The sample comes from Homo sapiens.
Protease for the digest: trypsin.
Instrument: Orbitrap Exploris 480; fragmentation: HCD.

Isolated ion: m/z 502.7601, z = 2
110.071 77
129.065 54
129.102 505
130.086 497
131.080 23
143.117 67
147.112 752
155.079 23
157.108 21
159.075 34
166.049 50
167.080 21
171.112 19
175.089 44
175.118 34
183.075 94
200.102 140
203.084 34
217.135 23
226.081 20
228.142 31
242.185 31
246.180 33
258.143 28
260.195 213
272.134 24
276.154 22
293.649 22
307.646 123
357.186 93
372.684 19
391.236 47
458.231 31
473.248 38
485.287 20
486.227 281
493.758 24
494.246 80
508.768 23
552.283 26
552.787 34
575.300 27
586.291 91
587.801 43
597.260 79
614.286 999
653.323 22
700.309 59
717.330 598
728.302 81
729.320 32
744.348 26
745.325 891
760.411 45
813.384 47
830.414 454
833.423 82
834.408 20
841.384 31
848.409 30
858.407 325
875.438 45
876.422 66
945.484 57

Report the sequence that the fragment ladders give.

Precursor (2+) at m/z 502.7601: neutral mass 1003.506 Da.

For the y series, read from the C-terminus and start from water plus a proton (19.018):
y1 147.112: +128.094 = K
y2 260.195: +113.083 = L/I
y3 391.236: +131.041 = M
y? 848.409: +457.173 = a gap of unknown composition
Subtracting the last y ion from MH+: 156.10 = R

b-ion ladder, read starting at the N-terminus, from a single proton (1.007):
b2 228.142: +227.135 = a gap that fits A + R, or L/I + N, or Q + V (order open)
b3 357.186: +129.044 = E
b4 486.227: +129.041 = E
b5 614.286: +128.059 = Q
b6 745.325: +131.039 = M
b7 858.407: +113.082 = L/I
How far from the last b ion to MH+ minus water? 128.10 = K

Given the precursor mass, the b ion at 228.142 and the y ion at 848.409 break bonds that are 71.03 apart: A

For the matched peptide, RAEEQMLK, the calculated mass is 1003.512 Da. The ladders do not distinguish L from I.

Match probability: 0.99
Fragment annotation: y1 147.112, y2 260.195, y3 391.236, y7 848.409, b2 228.142, b3 357.186, b4 486.227, b5 614.286, b5^2 307.646, b6 745.325, b7 858.407, y1-18 129.102, y1-17 130.086, y2-18 242.185, b5-17 597.260, b6-17 728.302, b7-17 841.384, a4 458.231, a5 586.291, a6 717.330, a7 830.414, p-18^2 493.758, p-17^2 494.246